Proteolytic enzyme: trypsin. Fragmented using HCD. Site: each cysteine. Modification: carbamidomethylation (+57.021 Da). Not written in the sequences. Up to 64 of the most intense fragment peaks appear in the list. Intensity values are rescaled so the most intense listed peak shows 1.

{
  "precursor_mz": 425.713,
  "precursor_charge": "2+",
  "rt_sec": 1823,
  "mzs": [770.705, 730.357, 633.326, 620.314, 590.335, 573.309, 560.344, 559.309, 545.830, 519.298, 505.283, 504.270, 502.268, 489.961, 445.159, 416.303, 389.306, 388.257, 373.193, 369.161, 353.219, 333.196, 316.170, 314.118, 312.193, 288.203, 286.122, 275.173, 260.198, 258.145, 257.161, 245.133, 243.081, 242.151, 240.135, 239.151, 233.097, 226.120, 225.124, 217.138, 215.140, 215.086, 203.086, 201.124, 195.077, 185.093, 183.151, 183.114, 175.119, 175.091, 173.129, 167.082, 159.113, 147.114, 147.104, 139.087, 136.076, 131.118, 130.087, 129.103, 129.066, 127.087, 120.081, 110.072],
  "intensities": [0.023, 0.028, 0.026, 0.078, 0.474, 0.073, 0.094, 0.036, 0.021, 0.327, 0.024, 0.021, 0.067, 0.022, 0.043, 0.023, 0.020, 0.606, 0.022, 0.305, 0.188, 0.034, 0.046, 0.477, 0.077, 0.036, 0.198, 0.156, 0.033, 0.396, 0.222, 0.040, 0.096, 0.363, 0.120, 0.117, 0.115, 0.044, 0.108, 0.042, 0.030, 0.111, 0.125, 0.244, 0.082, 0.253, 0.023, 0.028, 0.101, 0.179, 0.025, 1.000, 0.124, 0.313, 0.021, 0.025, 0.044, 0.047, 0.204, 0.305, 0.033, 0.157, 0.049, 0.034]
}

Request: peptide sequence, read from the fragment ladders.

The neutral mass is 849.411 Da for the 2+ precursor at m/z 425.713.

y series | from C-terminus | start H2O + H+ (19.018):
y1 147.114: +128.096 = K
y2 275.173: +128.059 = Q
y3 388.257: +113.084 = L/I
y4 519.298: +131.041 = M
y5 590.335: +71.037 = A
Step from the last y ion to MH+: 260.08 = a gap that fits E + M (order open)

The steps fix {260.08}AMLQK, where a mass stands for residues that they leave open. L stands for leucine or isoleucine, which have the same mass.

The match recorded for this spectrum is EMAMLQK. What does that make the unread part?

260.08 Da is EM, whose residues add up to 260.083.
The whole peptide comes to 849.409 Da, against 849.411 measured.

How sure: secure
Ions assigned:
129.103: y1-H2O
130.087: y1-NH3
147.114: y1
233.097: a2
243.081: b2-H2O
257.161: y2-H2O
258.145: y2-NH3
275.173: y2
314.118: b3-H2O
316.170: internal AML
373.193: internal MLQ
388.257: y3
445.159: b4-H2O
502.268: y4-NH3
519.298: y4
573.309: y5-NH3
590.335: y5